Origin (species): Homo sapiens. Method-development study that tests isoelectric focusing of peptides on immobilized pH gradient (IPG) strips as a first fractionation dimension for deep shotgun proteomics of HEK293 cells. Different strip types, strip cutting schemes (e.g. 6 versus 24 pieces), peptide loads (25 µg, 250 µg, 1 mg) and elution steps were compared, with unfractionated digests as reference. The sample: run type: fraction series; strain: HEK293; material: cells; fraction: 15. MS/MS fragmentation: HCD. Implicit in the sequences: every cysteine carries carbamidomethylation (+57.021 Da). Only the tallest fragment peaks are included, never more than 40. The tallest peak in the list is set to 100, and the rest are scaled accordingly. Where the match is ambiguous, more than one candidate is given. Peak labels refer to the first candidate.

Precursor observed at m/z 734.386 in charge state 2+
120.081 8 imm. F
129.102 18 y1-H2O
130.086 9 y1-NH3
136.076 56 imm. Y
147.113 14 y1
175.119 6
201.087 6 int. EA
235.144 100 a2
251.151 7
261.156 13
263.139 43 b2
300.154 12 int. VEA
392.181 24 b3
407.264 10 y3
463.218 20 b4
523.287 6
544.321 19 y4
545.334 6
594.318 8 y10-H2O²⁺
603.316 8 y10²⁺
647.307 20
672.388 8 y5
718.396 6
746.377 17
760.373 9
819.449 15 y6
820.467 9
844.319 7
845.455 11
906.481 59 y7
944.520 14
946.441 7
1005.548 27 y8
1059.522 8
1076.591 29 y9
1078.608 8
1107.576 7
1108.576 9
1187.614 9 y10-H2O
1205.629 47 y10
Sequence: YVEAVSFQHFIK
Estimated confidence: firm
Runners-up: none
Mods: none; Calculated monoisotopic mass: 1466.7558 Da; Matched intensity: 76%; Precursor neutral mass: 1466.757 Da; Order not fixed by the main ion series: Y1-V2, F10-I11